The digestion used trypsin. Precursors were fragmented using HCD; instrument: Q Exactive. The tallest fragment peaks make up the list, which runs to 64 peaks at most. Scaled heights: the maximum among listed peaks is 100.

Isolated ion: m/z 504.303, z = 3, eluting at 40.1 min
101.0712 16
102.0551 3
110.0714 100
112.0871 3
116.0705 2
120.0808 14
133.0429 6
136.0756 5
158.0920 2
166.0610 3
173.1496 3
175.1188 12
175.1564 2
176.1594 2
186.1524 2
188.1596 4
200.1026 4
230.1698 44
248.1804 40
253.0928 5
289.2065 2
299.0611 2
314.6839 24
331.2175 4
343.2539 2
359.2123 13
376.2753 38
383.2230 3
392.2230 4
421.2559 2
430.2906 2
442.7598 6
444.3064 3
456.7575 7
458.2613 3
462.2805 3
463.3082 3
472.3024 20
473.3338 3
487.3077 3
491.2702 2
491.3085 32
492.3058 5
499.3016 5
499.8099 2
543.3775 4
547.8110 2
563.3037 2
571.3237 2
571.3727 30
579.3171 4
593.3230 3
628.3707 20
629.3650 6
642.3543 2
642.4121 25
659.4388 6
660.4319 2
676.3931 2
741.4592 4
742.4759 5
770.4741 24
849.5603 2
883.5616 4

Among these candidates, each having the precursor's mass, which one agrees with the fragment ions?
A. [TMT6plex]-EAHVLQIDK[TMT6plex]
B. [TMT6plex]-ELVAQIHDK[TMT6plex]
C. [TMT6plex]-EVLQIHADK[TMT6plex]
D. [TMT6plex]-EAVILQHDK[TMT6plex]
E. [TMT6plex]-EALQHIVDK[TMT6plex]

The answer is B, [TMT6plex]-ELVAQIHDK[TMT6plex]. How many b and y ions match? 3 for A, 11 for B, 4 for C, 7 for D and 3 for E.

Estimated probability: 99%
Ions assigned:
* 110.0714 = imm H
* 376.2753 = y(1)
* 491.3085 = y(2)
* 571.3727 = b(3)
* 642.4121 = b(4)
* 770.4741 = b(5)
* 314.6839 = y(3)++
* 472.3024 = b(2)
* 628.3707 = y(3)
* 101.0712 = imm Q
* 359.2123 = b(1)
* 742.4759 = a(5)
* 543.3775 = a(3)
* 741.4592 = y(4)
* 331.2175 = a(1)
* 883.5616 = b(6)
* 444.3064 = a(2)
* 102.0551 = imm E